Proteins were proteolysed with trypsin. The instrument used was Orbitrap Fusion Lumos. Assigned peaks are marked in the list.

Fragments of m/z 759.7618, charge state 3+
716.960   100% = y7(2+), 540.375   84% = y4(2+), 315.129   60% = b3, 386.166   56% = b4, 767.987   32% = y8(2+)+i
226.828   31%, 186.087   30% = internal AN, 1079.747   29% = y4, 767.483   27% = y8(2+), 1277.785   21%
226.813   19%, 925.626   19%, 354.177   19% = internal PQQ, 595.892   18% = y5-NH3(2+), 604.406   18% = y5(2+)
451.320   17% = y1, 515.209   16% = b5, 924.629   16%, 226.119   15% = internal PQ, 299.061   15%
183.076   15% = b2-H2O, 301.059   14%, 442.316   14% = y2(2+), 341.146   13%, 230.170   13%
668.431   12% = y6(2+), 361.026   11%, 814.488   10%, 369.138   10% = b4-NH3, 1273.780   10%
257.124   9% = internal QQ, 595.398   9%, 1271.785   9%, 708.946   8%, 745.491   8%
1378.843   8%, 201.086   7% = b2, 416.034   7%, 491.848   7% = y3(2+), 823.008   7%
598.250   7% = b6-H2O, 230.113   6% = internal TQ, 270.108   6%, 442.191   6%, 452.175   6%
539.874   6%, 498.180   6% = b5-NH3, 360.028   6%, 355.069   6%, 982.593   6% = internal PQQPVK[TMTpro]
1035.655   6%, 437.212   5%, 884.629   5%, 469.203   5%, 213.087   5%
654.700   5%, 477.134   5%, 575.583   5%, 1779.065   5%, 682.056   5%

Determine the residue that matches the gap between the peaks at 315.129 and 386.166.
For a gap of 71.037, the match is alanine (A), with residue mass 71.037.

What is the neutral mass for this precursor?
2276.264 Da, from (m/z − 1.00728) × 3.

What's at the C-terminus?
Lysine (K)

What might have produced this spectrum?
[Acetyl]-SANAETQTPQQPVK[TMTpro]K[TMTpro] [99%]

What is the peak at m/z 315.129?
m/z: 315.129 | Ion: b3 | Description: the first 3 residues (SAN), charge 1+